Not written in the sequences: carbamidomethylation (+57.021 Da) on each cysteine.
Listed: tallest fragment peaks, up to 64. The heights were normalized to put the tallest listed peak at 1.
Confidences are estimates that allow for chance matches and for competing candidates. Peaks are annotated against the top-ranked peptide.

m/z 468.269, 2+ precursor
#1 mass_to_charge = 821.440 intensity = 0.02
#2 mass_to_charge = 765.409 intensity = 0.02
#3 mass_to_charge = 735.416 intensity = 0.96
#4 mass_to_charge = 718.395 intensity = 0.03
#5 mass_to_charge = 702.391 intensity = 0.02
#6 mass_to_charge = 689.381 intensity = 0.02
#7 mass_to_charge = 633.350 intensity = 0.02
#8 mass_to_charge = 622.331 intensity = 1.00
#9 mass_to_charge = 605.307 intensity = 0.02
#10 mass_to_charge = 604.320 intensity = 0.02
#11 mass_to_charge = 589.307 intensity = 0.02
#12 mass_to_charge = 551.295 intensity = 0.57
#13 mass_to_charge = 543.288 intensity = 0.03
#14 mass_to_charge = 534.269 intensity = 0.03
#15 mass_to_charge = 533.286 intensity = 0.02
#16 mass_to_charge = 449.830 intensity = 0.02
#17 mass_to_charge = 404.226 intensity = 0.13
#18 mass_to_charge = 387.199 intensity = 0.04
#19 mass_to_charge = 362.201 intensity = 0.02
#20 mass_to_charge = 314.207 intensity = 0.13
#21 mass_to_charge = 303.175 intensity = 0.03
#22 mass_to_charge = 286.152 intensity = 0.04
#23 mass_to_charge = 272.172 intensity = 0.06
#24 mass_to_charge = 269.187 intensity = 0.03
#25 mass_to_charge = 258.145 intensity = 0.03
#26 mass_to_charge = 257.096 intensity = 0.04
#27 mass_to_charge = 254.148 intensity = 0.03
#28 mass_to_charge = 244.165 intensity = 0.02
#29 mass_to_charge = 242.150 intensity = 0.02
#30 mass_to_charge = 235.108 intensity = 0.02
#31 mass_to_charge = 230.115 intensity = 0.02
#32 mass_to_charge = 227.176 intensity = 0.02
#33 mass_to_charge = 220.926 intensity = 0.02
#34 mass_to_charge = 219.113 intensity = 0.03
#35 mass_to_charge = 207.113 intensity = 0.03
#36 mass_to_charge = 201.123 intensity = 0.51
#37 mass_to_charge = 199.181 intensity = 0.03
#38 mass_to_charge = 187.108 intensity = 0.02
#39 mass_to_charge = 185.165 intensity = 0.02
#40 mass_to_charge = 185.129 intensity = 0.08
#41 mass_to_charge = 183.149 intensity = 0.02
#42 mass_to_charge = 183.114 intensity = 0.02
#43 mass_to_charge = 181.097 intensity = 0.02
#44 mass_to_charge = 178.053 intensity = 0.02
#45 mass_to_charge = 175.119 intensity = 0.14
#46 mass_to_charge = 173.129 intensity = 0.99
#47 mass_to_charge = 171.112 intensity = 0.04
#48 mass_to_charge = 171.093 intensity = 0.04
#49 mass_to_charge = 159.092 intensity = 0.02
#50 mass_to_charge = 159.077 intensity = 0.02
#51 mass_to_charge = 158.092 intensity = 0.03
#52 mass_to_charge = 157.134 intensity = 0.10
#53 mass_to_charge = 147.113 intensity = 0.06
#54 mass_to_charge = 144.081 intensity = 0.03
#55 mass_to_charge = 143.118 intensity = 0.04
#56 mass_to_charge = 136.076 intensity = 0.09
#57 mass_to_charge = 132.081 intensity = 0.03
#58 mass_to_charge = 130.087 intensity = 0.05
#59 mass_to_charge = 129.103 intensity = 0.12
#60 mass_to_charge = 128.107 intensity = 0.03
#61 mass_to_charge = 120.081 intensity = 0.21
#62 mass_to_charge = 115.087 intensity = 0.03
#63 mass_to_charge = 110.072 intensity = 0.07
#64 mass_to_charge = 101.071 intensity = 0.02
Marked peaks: 175.119 is y1 | 303.175 is y2 | 404.226 is y3 | 551.295 is y4 | 622.331 is y5 | 735.416 is y6 | 201.123 is b2 | 314.207 is b3 | 158.092 is y1-NH3 | 286.152 is y2-NH3 | 387.199 is y3-NH3 | 533.286 is y4-H2O | 534.269 is y4-NH3 | 604.320 is y5-H2O | 605.307 is y5-NH3 | 718.395 is y6-NH3 | 183.114 is b2-H2O | 173.129 is a2 | 157.134 is int(LA-CO) | 185.129 is int(LA) | 199.181 is int(LL-CO) | 219.113 is int(AF) | 227.176 is int(LL) | 230.115 is int(TQ) | 101.071 is Q immonium | 120.081 is F immonium
Top candidate: SLLAFTQR, 99%
Theoretical neutral mass: 934.5236 Da
Cleavages seen: 6 of 7

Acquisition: Enzyme: trypsin. Note that fragments of known charge are reported as if singly charged.